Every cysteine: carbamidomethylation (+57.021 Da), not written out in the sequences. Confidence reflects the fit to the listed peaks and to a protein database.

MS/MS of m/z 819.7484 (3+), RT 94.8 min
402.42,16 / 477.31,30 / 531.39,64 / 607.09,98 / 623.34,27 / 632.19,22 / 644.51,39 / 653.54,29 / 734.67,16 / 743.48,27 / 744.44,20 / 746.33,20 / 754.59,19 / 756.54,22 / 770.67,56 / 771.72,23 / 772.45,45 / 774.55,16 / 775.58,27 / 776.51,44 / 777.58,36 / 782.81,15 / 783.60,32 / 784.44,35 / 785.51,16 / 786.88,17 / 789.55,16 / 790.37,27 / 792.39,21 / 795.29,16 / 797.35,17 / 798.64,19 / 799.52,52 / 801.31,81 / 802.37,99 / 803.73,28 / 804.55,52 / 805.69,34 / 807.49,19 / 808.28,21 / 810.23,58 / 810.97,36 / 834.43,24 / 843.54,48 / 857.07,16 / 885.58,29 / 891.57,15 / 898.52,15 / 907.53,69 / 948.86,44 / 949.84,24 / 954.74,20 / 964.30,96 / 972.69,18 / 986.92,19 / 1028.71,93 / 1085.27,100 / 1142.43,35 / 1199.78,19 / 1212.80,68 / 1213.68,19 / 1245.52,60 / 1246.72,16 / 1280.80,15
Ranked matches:
1. VYQHLAMECLPETLQIEINR, probability 99%
Modifications: only the fixed ones
Chemical formula: C107H173N29O33S2
Calculated monoisotopic mass: 2456.2192 Da
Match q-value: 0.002
Source protein: Protein kinase MCK1 (MCK1, P21965)
Position in protein: 109-128
Species: Saccharomyces cerevisiae
Ions assigned: [(402.42, "y3"), (531.39, "y4"), (644.51, "y5"), (772.45, "y6"), (885.58, "y7"), (1212.80, "y10"), (607.09, "y10^2"), (743.48, "y12^2"), (808.28, "y13^2"), (972.69, "b8"), (907.53, "b15^2"), (964.30, "b16^2"), (1028.71, "b17^2"), (1085.27, "b18^2"), (1142.43, "b19^2"), (734.67, "y12-18^2"), (898.52, "b15-18^2"), (623.34, "b10^2 or b5-18"), (786.88, "b13^2 or y19^3"), (843.54, "b7 or b14^2"), (1213.68, "y10 13C")]

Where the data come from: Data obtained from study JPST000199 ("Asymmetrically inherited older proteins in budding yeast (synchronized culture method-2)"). The sample material stems from Saccharomyces cerevisiae. Recorded for this sample: run type: fraction series; material: mother cells; time: one synchronized cell cycle from virgin G1 cells; fraction: 6. Protein digestion was performed with trypsin. Acquisition instrument: LTQ Orbitrap. Expect fragment mass errors of up to 0.5 m/z.